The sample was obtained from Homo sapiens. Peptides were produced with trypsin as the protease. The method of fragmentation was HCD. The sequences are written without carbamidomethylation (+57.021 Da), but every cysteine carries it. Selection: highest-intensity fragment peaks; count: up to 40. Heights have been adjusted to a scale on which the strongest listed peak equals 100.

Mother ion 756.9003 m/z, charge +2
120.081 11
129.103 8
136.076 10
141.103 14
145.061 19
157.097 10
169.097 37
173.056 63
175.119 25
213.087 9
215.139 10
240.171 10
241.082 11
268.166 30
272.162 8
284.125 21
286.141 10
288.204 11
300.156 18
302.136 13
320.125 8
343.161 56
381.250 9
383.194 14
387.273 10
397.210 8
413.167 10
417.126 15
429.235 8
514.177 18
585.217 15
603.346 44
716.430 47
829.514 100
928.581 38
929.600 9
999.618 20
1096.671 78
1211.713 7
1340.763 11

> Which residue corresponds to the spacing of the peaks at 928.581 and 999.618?
The two peaks differ by 71.037; this matches alanine (A), residue mass 71.037.

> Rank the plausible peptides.
(+43.01)-EEDPAVLISEVLR (prob. 99%)

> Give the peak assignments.
int PA-CO 141.10
a1 145.06
int PA 169.10
b1 173.06
y1 175.12
int DP 213.09
int PAV 268.17
int DPA 284.13
y2 288.20
int PAVL 381.25
int DPAV 383.19
y3 387.27
int EDPA 413.17
b3 417.13
int ISEV 429.24
b4 514.18
b5 585.22
y5 603.35
y6 716.43
y7 829.51
y8 928.58
y9 999.62
y10 1096.67
y11 1211.71
y12 1340.76

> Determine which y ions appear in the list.
y1, y2, y3, y5, y6, y7, y8, y9, y10, y11 and y12.

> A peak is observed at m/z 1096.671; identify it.
m/z: 1096.671 | Ion: y10 | Description: the last 10 residues (PAVLISEVLR), charge 1+

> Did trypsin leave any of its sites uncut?
There are none.

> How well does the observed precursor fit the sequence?
Using the theoretical m/z of 756.8988, one obtains an error of +1.9 ppm.